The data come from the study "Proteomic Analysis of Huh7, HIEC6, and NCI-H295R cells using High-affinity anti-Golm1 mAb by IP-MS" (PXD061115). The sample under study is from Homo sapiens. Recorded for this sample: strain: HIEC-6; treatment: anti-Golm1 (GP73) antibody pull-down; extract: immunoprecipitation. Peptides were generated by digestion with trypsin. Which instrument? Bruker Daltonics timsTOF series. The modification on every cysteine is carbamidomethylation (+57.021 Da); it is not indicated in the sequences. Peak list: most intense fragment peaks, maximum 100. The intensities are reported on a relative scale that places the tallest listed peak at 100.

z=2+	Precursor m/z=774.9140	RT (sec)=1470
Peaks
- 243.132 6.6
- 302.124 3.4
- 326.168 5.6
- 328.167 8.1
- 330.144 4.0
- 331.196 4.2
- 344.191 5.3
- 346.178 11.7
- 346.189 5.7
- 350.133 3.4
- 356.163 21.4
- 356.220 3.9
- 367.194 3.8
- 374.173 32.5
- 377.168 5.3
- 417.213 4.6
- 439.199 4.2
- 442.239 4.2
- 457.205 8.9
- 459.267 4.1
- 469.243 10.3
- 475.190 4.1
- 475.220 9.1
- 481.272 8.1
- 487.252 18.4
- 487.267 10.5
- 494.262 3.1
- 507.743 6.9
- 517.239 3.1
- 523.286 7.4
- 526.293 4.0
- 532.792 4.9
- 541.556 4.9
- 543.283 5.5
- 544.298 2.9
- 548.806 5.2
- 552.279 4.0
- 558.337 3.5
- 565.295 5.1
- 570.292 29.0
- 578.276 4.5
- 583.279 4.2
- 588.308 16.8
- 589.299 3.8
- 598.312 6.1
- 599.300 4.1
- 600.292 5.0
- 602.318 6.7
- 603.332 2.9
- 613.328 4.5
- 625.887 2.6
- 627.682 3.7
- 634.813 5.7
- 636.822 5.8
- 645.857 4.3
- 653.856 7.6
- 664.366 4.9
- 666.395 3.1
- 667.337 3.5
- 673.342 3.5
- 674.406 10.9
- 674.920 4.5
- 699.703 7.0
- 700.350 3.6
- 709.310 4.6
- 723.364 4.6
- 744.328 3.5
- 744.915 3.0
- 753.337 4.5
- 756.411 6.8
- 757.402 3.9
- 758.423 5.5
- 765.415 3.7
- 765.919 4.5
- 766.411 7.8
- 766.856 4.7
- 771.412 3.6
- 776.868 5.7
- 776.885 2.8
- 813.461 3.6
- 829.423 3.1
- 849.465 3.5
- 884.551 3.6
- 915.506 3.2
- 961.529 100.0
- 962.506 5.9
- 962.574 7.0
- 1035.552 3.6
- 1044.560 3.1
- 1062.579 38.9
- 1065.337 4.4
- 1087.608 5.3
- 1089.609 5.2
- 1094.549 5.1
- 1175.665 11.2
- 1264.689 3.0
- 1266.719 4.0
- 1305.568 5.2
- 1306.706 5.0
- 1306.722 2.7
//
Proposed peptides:
- EIMLTPVTVAYSPK 0.99
Modifications: none; Precursor error: -8.7 ppm; Intensity explained: 50%; Bonds covered: 9 of 13; Protein: M-phase phosphoprotein 9 (MPHOSPH9, Q99550); Residues: 973-986; Organism: Homo sapiens; Stretches of unproven order: E1-I2, P6-V7, S12-K14
Ions assigned:
| m/z | ion |
|---|---|
| 243.132 | b2 |
| 331.196 | y3 |
| 346.178 | a3 |
| 356.163 | b3-H2O |
| 374.173 | b3 |
| 469.243 | b4-H2O |
| 481.272 | y9++ |
| 487.252 | b4 |
| 494.262 | y4 |
| 523.286 | y10-NH3++ |
| 565.295 | y5 |
| 570.292 | b5-H2O |
| 588.308 | b5 |
| 653.856 | y12++ |
| 664.366 | y6 |
| 667.337 | b6-H2O |
| 765.415 | y7 |
| 765.919 | p-H2O++ |
| 766.411 | p-NH3++ |
| 961.529 | y9 |
| 1044.560 | y10-H2O |
| 1062.579 | y10 |
| 1175.665 | y11 |
| 1306.706 | y12 |